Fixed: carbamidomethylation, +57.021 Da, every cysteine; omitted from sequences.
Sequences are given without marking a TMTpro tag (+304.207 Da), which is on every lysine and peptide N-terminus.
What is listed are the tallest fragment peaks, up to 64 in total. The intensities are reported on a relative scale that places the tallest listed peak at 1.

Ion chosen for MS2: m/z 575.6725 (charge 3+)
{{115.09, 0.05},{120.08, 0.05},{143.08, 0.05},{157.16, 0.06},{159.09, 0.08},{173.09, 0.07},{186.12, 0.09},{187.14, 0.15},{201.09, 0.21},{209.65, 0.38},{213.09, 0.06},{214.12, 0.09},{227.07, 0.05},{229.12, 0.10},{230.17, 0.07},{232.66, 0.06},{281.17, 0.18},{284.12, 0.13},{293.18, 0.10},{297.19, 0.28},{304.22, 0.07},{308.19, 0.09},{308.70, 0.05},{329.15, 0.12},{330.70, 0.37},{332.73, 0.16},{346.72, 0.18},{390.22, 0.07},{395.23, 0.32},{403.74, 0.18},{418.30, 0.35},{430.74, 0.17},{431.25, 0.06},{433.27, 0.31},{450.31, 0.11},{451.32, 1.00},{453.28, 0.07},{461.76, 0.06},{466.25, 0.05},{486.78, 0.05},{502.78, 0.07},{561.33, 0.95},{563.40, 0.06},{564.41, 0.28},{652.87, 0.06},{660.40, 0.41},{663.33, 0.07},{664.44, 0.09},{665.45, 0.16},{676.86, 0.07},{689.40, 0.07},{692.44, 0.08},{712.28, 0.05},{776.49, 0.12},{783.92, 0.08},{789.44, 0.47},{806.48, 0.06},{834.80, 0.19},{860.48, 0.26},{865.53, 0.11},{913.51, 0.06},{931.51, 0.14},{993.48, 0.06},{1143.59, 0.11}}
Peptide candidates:
1) QQVEAAETIK | 99%
Modifications: only the fixed ones; Molecular formula: C63[13C]14H131N15[15N]4O24; Monoisotopic mass: 1723.9965 Da; Error: -0.5 ppm; Bond coverage: 9 of 9; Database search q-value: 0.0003; From protein: Microtubule-actin cross-linking factor 1, isoforms 6/7 (MACF1, O94854); Position in protein: 2169-2178
Interpreted peaks: y1 = 451.32 | y2 = 564.41 | y3 = 665.45 | y5 = 865.53 | b1 = 433.27 | b2 = 561.33 | b3 = 660.40 | b4 = 789.44 | b5 = 860.48 | b6 = 931.51 | y4-H2O = 776.49 | b6-H2O = 913.51 | b8-H2O = 1143.59 | internal AA-CO = 115.09 | internal AA = 143.08 | internal EA-CO = 173.09 | internal EA = 201.09 | internal VE = 229.12

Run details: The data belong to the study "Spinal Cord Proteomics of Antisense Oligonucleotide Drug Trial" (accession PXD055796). Organism(s): Homo sapiens. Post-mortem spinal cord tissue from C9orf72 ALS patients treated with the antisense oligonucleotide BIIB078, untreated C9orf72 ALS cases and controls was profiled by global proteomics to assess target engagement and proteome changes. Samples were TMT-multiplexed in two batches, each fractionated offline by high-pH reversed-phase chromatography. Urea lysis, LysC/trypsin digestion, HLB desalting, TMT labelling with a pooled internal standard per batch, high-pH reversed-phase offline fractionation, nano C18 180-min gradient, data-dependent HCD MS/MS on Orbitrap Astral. Sample conditions: run type: fraction series; material: spinal cord tissue; extract: high-pH reversed-phase peptide fraction; fraction: 62. Protease for the digest: trypsin. Acquired on Orbitrap Astral with HCD.